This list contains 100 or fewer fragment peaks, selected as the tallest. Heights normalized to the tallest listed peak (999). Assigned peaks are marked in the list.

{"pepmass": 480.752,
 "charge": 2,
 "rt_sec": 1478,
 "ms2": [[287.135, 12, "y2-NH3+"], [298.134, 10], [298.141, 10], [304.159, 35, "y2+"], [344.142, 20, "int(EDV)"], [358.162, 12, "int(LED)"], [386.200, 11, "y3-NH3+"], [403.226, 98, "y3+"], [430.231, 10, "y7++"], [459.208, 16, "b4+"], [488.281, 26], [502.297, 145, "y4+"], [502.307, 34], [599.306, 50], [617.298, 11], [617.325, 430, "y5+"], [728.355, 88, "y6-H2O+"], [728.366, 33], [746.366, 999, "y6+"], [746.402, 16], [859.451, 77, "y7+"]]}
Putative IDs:
- TLEDVVRE, almost certain
Modified residues: none
Calculated monoisotopic mass: 959.4924 Da
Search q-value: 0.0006
From protein: Pole-organizing protein popZ (popZ, A0A0H3C7Y4)
Location: 135-142

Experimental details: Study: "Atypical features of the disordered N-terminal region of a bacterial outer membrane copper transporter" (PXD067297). Material from Caulobacter vibrioides NA1000 was analysed. Sample conditions: strain: NA1000; medium: PYE. The protease used was trypsin. MS/MS acquired on timsTOF Pro.